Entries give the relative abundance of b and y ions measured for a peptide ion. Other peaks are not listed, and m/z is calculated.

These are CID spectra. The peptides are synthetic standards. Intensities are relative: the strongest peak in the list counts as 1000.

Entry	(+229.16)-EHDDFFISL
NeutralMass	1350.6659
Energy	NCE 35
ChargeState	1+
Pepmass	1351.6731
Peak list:
(496.27,40) <b2>
(611.30,230) <b3>
(726.33,540) <b4>
(873.39,270) <b5>
(993.47,100) <y8>
(1020.46,750) <b6>
(1133.55,1000) <b7>
(1220.58,180) <b8>
//

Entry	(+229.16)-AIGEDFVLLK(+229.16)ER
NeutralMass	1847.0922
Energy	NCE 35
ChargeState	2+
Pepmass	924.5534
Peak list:
(301.21,140) <b1>
(414.29,170) <b2>
(471.31,80) <b3>
(567.37,180) <y7 2+>
(600.36,200) <b4>
(624.88,70) <y8 2+>
(661.42,130) <y3>
(715.38,950) <b5>
(717.91,40) <y10 2+>
(772.98,140) <b10 2+>
(774.50,270) <y4>
(837.50,270) <b11 2+>
(862.45,150) <b6>
(887.59,210) <y5>
(961.52,180) <b7>
(986.66,110) <y6>
(1074.60,200) <b8>
(1133.72,1000) <y7>
(1187.69,70) <b9>
(1248.75,230) <y8>
(1377.79,50) <y9>
(1434.82,350) <y10>
(1544.95,40) <b10>
(1547.90,190) <y11>
(1673.99,150) <b11>
//

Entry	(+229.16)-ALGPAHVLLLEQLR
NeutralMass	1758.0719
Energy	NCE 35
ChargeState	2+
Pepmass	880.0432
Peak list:
(288.20,20) <y2>
(301.21,400) <b1>
(414.29,480) <b2>
(416.26,260) <y3>
(438.27,240) <b7 2+>
(442.78,10) <y7 2+>
(471.31,480) <b3>
(494.81,360) <b8 2+>
(545.30,140) <y4>
(551.35,360) <b9 2+>
(560.85,40) <y9 2+>
(568.37,50) <b4>
(607.89,100) <b10 2+>
(639.40,330) <b5>
(644.89,70) <y11 2+>
(658.39,250) <y5>
(672.42,210) <b11 2+>
(673.40,80) <y12 2+>
(729.94,300) <y13 2+>
(736.45,320) <b12 2+>
(771.47,260) <y6>
(776.46,660) <b6>
(792.99,200) <b13 2+>
(884.56,280) <y7>
(983.62,390) <y8>
(988.61,260) <b8>
(1101.70,220) <b9>
(1120.68,420) <y9>
(1191.72,80) <y10>
(1214.78,170) <b10>
(1288.77,730) <y11>
(1343.82,240) <b11>
(1345.80,1000) <y12>
(1458.88,510) <y13>
(1471.88,80) <b12>
(1584.97,160) <b13>
//

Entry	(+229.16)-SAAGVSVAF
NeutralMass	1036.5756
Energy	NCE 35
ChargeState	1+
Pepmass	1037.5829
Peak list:
(317.20,30) <b1>
(388.24,80) <b2>
(459.28,140) <b3>
(516.30,260) <b4>
(615.37,480) <b5>
(702.40,500) <b6>
(801.47,560) <b7>
(872.50,1000) <b8>
//

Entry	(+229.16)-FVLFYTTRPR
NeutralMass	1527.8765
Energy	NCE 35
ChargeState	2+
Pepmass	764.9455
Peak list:
(272.17,227) <y2>
(315.69,136) <y5 2+>
(377.24,818) <b1>
(428.27,91) <y3>
(470.75,91) <y7 2+>
(476.31,955) <b2>
(527.30,136) <y8 2+>
(529.32,273) <y4>
(576.83,136) <y9 2+>
(589.39,909) <b3>
(629.36,1000) <b8 2+>
(630.37,500) <y5>
(677.89,773) <b9 2+>
(736.46,955) <b4>
(793.43,455) <y6>
(899.52,591) <b5>
(940.50,773) <y7>
(1000.57,273) <b6>
(1053.58,409) <y8>
(1101.62,136) <b7>
(1152.65,273) <y9>
(1257.72,409) <b8>
(1354.77,227) <b9>
//

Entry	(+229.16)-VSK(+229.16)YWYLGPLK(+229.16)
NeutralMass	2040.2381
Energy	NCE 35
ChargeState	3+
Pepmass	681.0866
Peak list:
(293.71,20) <y3 2+>
(329.24,30) <b1>
(376.28,100) <y1>
(387.27,40) <b3 2+>
(468.80,130) <b4 2+>
(489.36,30) <y2>
(561.84,380) <b5 2+>
(586.41,230) <y3>
(643.43,1000) <y4>
(699.91,380) <b7 2+>
(728.42,390) <b8 2+>
(756.52,190) <y5>
(776.95,10) <b9 2+>
(813.49,20) <y9 2+>
(833.49,50) <b10 2+>
(857.01,140) <y10 2+>
(919.58,90) <y6>
(936.59,20) <b4>
(1105.66,30) <y7>
(1122.67,10) <b5>
(1268.72,10) <y8>
(1285.73,10) <b6>
(1398.82,10) <b7>
//

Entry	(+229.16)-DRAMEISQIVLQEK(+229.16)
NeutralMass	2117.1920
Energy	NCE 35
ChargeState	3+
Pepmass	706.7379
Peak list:
(317.19,20) <y3 2+>
(345.20,30) <b1>
(373.73,20) <y4 2+>
(376.28,160) <y1>
(416.71,60) <b5 2+>
(473.25,20) <b6 2+>
(501.30,20) <b2>
(505.32,270) <y2>
(516.77,10) <b7 2+>
(572.34,100) <b3>
(580.80,460) <b8 2+>
(587.36,20) <y8 2+>
(633.38,460) <y3>
(637.34,750) <b9 2+>
(643.90,20) <y9 2+>
(686.88,1000) <b10 2+>
(743.42,480) <b11 2+>
(746.46,400) <y4>
(773.94,20) <y11 2+>
(807.45,310) <b12 2+>
(809.46,40) <y12 2+>
(832.42,30) <b5>
(845.53,240) <y5>
(871.97,140) <b13 2+>
(887.51,50) <y13 2+>
(945.50,40) <b6>
(958.61,60) <y6>
(1032.53,10) <b7>
(1160.59,70) <b8>
(1273.68,60) <b9>
(1372.75,40) <b10>
(1485.83,10) <b11>
//